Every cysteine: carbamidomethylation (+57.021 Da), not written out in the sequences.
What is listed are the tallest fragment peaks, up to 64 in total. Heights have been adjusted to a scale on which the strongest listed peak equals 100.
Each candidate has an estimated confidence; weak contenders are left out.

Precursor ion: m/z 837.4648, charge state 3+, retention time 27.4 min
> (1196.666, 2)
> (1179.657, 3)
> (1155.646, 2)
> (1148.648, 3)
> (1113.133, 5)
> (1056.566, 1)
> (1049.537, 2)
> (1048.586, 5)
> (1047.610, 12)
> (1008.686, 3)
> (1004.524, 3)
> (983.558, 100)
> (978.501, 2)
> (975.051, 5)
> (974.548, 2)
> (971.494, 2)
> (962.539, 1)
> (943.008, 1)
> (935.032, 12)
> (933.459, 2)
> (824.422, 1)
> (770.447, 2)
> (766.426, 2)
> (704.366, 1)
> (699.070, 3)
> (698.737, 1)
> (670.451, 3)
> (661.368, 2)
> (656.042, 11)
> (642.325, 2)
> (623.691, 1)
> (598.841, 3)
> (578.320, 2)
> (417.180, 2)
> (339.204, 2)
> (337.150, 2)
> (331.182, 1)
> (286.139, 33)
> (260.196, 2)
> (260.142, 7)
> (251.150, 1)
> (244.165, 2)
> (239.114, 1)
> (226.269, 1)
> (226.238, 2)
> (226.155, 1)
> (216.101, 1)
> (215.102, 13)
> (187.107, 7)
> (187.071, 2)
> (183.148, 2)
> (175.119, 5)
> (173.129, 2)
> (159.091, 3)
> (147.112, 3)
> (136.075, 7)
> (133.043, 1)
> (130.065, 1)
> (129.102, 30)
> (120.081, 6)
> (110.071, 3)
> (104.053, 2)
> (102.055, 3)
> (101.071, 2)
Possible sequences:
  DVAMKPPSVYLLPPTREQLSLR (0.90)
Modified residues: none; Chemical formula: C113H188N30O32S; Precursor error: -0.0 ppm; Matched intensity: 66%; Residues whose order the peaks leave open: D1-V2, P7-L12, P13-L21
Peak labels: y(17)^2+ = 983.558, b(3) = 286.139, b(2) = 215.102, y(16)^2+ = 935.032, y(18)^2+ = 1047.610, internal MK = 260.142, a(2) = 187.107, imm Y = 136.075, y(17)-NH3^2+ = 975.051, y(19)^2+ = 1113.133, y(1) = 175.119, y(10)^2+ = 598.841, y(20)^2+ = 1148.648, y(10)-NH3 = 1179.657, imm E = 102.055, imm M = 104.053, b(4) = 417.180, y(10) = 1196.666, y(17)-H2O^2+ = 974.548, b(6) = 642.325, imm Q = 101.071, internal KP = 226.155, internal AMK = 331.182

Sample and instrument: The peptides result from digestion with trypsin. The instrument was Orbitrap Exploris 480.